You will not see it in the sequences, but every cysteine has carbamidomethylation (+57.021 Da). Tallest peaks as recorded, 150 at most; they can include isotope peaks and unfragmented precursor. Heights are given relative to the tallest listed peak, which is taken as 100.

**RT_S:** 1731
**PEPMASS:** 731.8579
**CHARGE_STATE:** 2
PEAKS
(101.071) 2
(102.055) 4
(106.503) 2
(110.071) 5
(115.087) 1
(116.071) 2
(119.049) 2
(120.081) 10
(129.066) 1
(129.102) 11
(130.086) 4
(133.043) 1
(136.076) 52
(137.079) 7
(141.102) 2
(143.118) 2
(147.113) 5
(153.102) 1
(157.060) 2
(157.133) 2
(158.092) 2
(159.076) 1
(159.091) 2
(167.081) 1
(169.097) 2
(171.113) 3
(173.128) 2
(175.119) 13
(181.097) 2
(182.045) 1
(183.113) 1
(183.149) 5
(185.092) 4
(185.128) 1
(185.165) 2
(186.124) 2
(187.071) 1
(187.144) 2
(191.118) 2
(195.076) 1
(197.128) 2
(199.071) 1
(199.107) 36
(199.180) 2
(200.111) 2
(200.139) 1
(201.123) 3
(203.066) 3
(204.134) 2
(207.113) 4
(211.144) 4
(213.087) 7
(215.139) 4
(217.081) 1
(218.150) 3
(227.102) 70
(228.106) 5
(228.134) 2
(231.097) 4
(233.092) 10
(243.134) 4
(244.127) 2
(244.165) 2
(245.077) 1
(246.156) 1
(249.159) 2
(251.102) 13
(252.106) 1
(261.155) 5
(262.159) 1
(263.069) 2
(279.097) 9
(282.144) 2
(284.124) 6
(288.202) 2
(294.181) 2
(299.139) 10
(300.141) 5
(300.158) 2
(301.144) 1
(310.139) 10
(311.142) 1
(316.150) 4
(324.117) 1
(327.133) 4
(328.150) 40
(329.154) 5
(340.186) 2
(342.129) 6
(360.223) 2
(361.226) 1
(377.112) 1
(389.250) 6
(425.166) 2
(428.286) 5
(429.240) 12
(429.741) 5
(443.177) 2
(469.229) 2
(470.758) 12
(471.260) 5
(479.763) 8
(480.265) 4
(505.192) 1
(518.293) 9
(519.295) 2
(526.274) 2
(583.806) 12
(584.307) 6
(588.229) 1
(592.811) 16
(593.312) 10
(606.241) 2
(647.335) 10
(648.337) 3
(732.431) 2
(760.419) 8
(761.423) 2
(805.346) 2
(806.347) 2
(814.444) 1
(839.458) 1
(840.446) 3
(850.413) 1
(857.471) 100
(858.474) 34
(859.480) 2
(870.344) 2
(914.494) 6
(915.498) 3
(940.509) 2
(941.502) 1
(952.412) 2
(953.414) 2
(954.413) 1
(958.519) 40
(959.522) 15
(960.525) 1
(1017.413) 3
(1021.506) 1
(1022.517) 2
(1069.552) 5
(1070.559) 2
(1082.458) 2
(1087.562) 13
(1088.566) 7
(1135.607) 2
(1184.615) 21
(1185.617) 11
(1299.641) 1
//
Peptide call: YDPETPLEETLR (prob. 0.99)
Formula: C64H99N15O24 | Precursor error: +1.7 ppm | Share of listed intensity explained: 78% | Neutral mass: 1461.701 Da | Order taken from the database: none
Ion assignments:
immonium E: 102.055
immonium Y: 136.076
immonium Y iso1: 137.079
y1-NH3: 158.092
TP-CO internal: 171.113
y1: 175.119
TP-H2O internal: 181.097
PL-CO internal: 183.149
DP-CO internal: 185.092
TL-CO internal: 187.144
TL-H2O internal: 197.128
TP internal: 199.107
TP internal iso1: 200.111
PL internal: 211.144
DP internal: 213.087
TL internal: 215.139
PE internal: 227.102
PE internal iso1: 228.106
ET internal: 231.097
LE internal: 243.134
a2: 251.102
a2 iso1: 252.106
b2: 279.097
y2: 288.202
PET-H2O internal: 310.139
PET-H2O internal iso1: 311.142
DPE-H2O internal: 324.117
PET internal: 328.150
PET internal iso1: 329.154
PLE internal: 340.186
DPE internal: 342.129
y3: 389.250
y7²⁺: 429.240
y7²⁺ iso1: 429.741
DPET internal: 443.177
PLEE internal: 469.229
y8-H2O²⁺: 470.758
y8-H2O²⁺ iso1: 471.260
y8²⁺: 479.763
y8²⁺ iso1: 480.265
b4: 505.192
y4: 518.293
y4 iso1: 519.295
y10-H2O²⁺: 583.806
y10-H2O²⁺ iso1: 584.307
b5-H2O: 588.229
y10²⁺: 592.811
y10²⁺ iso1: 593.312
b5: 606.241
y5: 647.335
y5 iso1: 648.337
y6: 760.419
y6 iso1: 761.423
y7-H2O: 839.458
y7-NH3: 840.446
y7: 857.471
y7 iso1: 858.474
y7 iso2: 859.480
y8-H2O: 940.509
y8: 958.519
y8 iso1: 959.522
y8 iso2: 960.525
y9-H2O: 1069.552
y9-H2O iso1: 1070.559
y9: 1087.562
y9 iso1: 1088.566
y10: 1184.615
y10 iso1: 1185.617
y11: 1299.641

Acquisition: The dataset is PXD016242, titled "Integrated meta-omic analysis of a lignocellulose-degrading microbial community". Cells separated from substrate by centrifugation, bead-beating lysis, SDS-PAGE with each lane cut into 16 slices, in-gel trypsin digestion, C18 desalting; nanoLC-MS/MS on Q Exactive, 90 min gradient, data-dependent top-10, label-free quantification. Sample conditions: organism: SEM1b microbial consortium (Ruminiclostridium thermocellum, Coprothermobacter proteolyticus, Methanothermobacter thermautotrophicus and others); material: cells from culture; medium: spruce cellulose medium; time: 13 h. Protease used: trypsin. The instrument in this experiment was Q Exactive; ions were fragmented by HCD.